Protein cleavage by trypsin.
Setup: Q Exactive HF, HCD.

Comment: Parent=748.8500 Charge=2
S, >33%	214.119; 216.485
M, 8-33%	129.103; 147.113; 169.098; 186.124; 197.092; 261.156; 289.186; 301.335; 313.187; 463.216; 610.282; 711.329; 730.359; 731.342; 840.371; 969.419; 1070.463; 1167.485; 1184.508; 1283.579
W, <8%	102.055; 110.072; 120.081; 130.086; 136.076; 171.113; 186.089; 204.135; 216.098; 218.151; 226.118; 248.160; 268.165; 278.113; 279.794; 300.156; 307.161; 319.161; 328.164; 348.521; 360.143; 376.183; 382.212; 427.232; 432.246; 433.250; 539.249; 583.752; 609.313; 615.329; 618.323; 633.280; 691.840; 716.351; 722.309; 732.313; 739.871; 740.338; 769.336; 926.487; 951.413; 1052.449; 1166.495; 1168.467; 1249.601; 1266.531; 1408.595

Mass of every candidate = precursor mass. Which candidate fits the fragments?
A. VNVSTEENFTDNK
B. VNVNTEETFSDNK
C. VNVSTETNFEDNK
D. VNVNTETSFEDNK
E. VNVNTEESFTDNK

Option B, VNVNTEETFSDNK.

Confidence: near certain, 99%
Labelled peaks:
y1: 147.113
y2: 261.156
y3: 376.183
y4: 463.216
y5: 610.282
y6: 711.329
y7: 840.371
y8: 969.419
y9: 1070.463
y10: 1184.508
y11: 1283.579
b2: 214.119
b3: 313.187
b4: 427.232
y1-H2O: 129.103
y1-NH3: 130.086
y8-H2O: 951.413
y9-H2O: 1052.449
y10-H2O: 1166.495
y10-NH3: 1167.485
y10-H2O++: 583.752
y11-H2O++: 633.280
b2-NH3: 197.092
b7-NH3: 769.336
a2: 186.124
parent-NH3++: 740.338
int(NT): 216.098
int(NVN): 328.164
int(TEE): 360.143
imm E: 102.055
imm F: 120.081